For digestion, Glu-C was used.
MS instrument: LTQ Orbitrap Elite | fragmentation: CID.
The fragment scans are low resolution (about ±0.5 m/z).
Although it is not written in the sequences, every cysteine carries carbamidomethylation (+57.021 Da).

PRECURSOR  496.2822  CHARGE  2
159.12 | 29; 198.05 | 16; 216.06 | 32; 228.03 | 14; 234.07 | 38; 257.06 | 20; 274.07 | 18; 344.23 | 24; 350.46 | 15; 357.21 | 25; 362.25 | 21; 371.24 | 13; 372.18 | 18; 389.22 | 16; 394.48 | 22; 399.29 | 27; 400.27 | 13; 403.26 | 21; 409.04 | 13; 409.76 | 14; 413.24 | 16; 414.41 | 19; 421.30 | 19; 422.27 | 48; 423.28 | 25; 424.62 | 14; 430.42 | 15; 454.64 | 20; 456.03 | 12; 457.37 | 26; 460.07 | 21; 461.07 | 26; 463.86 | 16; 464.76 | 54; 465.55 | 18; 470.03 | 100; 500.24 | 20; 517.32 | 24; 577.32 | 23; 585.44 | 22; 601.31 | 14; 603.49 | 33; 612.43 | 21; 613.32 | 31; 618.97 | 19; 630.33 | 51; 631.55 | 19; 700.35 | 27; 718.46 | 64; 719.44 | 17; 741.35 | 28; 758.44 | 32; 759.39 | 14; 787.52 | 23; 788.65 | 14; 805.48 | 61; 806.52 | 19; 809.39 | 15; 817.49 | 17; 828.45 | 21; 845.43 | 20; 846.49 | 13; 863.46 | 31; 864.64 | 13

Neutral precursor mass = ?
990.550 Da [(m/z − 1.00728) × 2].

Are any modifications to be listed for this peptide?
No modification to report.

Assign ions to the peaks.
{"y2": 234.07, "b2": 274.07, "y3-H2O": 344.23, "y3": 362.25, "b3": 389.22, "y7++": 403.26, "y4-H2O": 457.37, "b4-NH3": 500.24, "b4": 517.32, "y5-H2O": 585.44, "y5": 603.49, "b5-NH3": 613.32, "b5": 630.33, "y6": 718.46, "y6 isotope": 719.44, "b6": 758.44, "b6 isotope": 759.39, "y7-H2O": 787.52, "y7-H2O isotope": 788.65, "y7": 805.48, "y7 isotope": 806.52, "b7-NH3": 828.45, "b7": 845.43, "b7 isotope": 846.49}

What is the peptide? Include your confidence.
WSDKIKSK 0.99

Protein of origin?
Putative thiosulfate sulfurtransferase, mitochondrial (SPAC4H3.07c, Q10215), residues 135 to 142.

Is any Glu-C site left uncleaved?
None.

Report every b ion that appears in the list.
b2, b3, b4, b5, b6 and b7.

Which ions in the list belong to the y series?
y2, y3, y5, y6 and y7.